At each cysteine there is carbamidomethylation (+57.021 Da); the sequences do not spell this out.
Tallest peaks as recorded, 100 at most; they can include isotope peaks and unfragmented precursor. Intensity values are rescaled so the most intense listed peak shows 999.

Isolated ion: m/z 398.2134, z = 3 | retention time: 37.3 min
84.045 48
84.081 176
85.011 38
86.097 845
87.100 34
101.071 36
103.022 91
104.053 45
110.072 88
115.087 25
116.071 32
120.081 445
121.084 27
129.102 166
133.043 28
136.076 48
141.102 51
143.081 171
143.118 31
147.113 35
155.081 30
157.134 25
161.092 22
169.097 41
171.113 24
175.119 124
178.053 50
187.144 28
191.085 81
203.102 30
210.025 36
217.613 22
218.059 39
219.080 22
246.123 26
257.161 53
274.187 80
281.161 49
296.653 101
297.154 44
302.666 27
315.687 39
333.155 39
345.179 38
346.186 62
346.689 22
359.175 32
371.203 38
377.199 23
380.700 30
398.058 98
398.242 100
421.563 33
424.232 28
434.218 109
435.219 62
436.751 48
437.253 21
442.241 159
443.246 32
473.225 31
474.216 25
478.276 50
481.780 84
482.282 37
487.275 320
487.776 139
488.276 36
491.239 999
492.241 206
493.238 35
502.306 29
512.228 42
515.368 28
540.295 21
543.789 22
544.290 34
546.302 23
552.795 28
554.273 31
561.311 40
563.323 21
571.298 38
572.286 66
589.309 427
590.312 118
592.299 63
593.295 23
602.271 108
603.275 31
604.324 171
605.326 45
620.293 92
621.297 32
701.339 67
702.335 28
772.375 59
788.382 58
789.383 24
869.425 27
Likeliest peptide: KQGAGFLGCVR, confident
PTMs: only the fixed ones
Formula: C51H85N17O14S
Theoretical neutral mass: 1191.6183 Da
Error: +0.1 ppm
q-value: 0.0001
Neutral mass: 1191.618 Da
Ions assigned:
175.119 → y(1)
274.187 → y(2)
434.218 → y(3)
217.613 → y(3)++
491.239 → y(4)
246.123 → y(4)++
604.324 → y(5)
302.666 → y(5)++
257.161 → b(2)
442.241 → b(5)
589.309 → b(6)
474.216 → y(4)-NH3
120.081 → b(2)-H2O++
424.232 → b(5)-H2O
571.298 → b(6)-H2O
572.286 → b(6)-NH3
371.203 → b(8)-H2O++
561.311 → a(6)
143.118 → int(LG-CO)
171.113 → int(LG)
218.059 → int(GC)
333.155 → int(GAGF)
84.045 → Q-NH3 immonium
84.081 → K-NH3 immonium
86.097 → L/I immonium
101.071 → Q immonium
133.043 → C(cam) immonium
87.100 → L/I immonium 13C
435.219 → y(3) 13C
443.246 → b(5) 13C
492.241 → y(4) 13C
590.312 → b(6) 13C
605.326 → y(5) 13C

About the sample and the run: Sample: Homo sapiens. Sample conditions: strain: HEK-293T; material: cells. Proteins were proteolysed with trypsin. MS instrument: Q Exactive | fragmentation: HCD.